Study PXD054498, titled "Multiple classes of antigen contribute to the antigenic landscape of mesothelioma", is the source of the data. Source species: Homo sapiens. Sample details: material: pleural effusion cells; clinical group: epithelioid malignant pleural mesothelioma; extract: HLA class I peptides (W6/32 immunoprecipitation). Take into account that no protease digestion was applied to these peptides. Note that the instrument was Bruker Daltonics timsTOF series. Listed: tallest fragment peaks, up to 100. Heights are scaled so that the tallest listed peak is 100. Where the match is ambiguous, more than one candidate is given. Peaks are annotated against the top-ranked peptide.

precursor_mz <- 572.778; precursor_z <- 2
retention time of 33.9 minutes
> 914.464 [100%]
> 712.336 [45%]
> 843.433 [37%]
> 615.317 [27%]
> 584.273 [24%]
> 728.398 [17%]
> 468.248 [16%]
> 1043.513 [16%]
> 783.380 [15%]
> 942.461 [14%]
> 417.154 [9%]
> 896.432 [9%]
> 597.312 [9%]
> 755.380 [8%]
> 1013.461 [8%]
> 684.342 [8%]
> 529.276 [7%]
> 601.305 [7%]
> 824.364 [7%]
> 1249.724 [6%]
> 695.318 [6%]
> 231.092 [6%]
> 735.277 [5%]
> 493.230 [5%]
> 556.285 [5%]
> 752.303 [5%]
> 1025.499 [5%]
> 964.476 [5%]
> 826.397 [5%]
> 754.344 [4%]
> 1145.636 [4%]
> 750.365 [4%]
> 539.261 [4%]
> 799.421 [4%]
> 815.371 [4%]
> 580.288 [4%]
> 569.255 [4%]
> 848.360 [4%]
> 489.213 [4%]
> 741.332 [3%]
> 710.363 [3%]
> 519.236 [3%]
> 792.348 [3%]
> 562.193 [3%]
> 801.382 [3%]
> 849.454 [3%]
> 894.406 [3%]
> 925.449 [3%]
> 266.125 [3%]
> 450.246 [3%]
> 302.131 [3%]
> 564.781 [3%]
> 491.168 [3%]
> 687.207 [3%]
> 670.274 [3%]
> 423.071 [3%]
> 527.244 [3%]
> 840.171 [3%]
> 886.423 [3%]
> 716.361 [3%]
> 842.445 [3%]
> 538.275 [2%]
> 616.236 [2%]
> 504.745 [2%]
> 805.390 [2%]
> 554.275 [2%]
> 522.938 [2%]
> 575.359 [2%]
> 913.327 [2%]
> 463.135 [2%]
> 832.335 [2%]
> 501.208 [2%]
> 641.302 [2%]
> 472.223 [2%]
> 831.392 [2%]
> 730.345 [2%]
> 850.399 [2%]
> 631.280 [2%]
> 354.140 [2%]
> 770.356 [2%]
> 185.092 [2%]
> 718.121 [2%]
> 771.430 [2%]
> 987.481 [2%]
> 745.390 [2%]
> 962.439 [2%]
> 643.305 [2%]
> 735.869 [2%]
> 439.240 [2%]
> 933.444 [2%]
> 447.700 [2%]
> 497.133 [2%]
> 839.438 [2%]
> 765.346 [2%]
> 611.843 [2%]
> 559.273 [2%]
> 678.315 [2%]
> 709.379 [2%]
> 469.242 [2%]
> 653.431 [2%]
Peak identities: y4 = 468.248; y5 = 615.317; y6 = 728.398; y7 = 843.433; y8 = 914.464; y9 = 1043.513; b2 = 231.092; b3 = 302.131; b4 = 417.154; b9 = 1013.461; y4-H2O = 450.246; y7-NH3 = 826.397; y8-H2O = 896.432; y9-H2O = 1025.499; int(HQ) = 266.125
Candidates, best first:
* TEADIFHQAL: 99%
Cleavages seen: 7 of 9
Protein match: Dedicator of cytokinesis protein 11 (DOCK11, Q5JSL3)
Protein positions: 1386-1395